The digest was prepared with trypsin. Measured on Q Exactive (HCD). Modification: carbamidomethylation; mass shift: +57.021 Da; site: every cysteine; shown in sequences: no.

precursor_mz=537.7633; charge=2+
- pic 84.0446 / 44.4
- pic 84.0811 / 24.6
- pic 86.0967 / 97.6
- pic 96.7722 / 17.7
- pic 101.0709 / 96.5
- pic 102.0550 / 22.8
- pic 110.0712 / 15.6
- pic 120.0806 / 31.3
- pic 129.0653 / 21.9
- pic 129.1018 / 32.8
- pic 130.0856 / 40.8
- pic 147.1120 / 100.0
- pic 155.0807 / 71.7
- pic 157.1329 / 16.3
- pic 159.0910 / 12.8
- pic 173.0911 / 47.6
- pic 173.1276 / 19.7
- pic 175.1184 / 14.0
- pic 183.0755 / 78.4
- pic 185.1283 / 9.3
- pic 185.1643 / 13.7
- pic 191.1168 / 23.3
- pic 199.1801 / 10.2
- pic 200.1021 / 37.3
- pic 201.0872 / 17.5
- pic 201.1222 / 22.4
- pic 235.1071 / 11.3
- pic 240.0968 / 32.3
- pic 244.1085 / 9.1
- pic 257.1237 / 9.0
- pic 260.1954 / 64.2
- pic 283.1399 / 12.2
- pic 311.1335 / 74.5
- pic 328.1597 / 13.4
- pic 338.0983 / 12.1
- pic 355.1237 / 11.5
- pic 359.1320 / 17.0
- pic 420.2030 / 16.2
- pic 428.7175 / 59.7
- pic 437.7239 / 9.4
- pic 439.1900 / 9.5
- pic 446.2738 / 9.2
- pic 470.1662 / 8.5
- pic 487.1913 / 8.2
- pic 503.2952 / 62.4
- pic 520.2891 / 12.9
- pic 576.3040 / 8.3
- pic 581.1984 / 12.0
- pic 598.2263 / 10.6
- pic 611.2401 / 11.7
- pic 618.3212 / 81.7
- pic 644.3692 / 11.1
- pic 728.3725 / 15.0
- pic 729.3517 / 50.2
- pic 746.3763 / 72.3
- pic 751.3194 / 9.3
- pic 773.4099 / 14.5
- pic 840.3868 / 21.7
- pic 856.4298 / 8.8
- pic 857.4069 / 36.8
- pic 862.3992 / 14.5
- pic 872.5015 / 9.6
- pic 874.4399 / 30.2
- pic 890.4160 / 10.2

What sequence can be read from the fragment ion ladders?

The precursor at m/z 537.7633 with charge 2+ has a neutral mass of 1073.512 Da.

From a start of water plus a proton (19.018), the y ions read from the C-terminal end:
y1 147.1120: +128.0942 = K
y2 260.1954: +113.0834 = L/I
y3 446.2738: +186.0784 = W
y4 503.2952: +57.0214 = G
y5 618.3212: +115.0260 = D
y6 746.3763: +128.0551 = Q
y7 874.4399: +128.0636 = Q
From the last y ion to the whole peptide (MH+): 200.08 = a gap that may be A + E (this step gives no order)

What the steps support is {200.08}QQDGWLK; they leave the rest open. Each L may be isoleucine.

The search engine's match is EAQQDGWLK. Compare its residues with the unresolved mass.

- EA: calculated 200.080, observed 200.08
Calculated mass 1073.514 Da; observed 1073.512 Da.

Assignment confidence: 99%
Labelled peaks:
m/z 84.0446: imm(E-H2O)
m/z 84.0811: imm(K-NH3)
m/z 86.0967: imm(L/I)
m/z 101.0709: imm(Q)
m/z 102.0550: a1+
m/z 129.1018: y1-H2O+
m/z 130.0856: y1-NH3+
m/z 147.1120: y1+
m/z 159.0910: imm(W)
m/z 173.0911: a2+
m/z 183.0755: b2-H2O+
m/z 200.1021: internal AQ
m/z 201.0872: b2+
m/z 244.1085: internal GW
m/z 257.1237: internal QQ
m/z 260.1954: y2+
m/z 311.1335: b3-H2O+
m/z 328.1597: internal AQQ
m/z 359.1320: internal DGW
m/z 428.7175: y7-H2O++
m/z 437.7239: y7++
m/z 439.1900: b4-H2O+
m/z 446.2738: y3+
m/z 487.1913: internal QDGW
m/z 503.2952: y4+
m/z 611.2401: b6-H2O+
m/z 618.3212: y5+
m/z 728.3725: y6-H2O+
m/z 729.3517: y6-NH3+
m/z 746.3763: y6+
m/z 856.4298: y7-H2O+
m/z 857.4069: y7-NH3+
m/z 874.4399: y7+